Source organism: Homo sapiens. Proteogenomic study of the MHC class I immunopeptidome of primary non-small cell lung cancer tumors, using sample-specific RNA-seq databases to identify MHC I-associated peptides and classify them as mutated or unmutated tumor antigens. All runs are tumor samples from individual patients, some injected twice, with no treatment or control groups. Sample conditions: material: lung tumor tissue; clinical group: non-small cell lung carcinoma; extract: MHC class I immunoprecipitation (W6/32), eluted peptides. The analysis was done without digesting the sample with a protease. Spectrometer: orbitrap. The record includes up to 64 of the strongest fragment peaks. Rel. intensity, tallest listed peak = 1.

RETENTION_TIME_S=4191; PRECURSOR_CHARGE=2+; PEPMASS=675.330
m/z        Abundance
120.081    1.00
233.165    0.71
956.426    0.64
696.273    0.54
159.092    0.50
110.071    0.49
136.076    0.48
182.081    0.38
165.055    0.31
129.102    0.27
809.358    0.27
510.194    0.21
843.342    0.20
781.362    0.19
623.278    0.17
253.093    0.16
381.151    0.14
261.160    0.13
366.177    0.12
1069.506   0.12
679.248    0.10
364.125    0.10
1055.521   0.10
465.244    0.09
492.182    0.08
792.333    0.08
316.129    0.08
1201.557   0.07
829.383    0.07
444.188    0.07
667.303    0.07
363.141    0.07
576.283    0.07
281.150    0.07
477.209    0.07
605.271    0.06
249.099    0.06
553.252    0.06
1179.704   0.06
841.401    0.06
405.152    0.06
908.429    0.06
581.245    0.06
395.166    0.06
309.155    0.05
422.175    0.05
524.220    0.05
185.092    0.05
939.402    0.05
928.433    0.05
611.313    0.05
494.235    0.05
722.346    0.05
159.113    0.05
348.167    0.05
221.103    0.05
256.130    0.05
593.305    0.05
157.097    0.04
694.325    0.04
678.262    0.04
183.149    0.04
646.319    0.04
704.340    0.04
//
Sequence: LFWEQHDLVY
ID confidence: 99%
PTMs: none | Elemental formula: C66H88N14O17 | Calculated mass: 1348.6452 Da | Cleavages seen: 7 of 9 | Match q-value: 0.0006 | Species: Homo sapiens | Precursor neutral mass: 1348.645 Da | Residues the ladder does not order: L1-F2, W3-E4
Annotated peaks: imm. H = 110.071 | imm. F = 120.081 | imm. Y = 136.076 | imm. W = 159.092 | y(1) = 182.081 | a(2) = 233.165 | HD internal = 253.093 | b(2) = 261.160 | y(2) = 281.150 | WE internal = 316.129 | HDL internal = 366.177 | QHD internal = 381.151 | EQH internal = 395.166 | WEQ internal = 444.188 | HDLV internal = 465.244 | QHDL internal = 494.235 | EQHD internal = 510.194 | b(4) = 576.283 | WEQH internal = 581.245 | y(5) = 646.319 | b(5) = 704.340 | b(6) = 841.401 | a(7) = 928.433 | b(7)-NH3 = 939.402 | b(7) = 956.426 | b(8) = 1069.506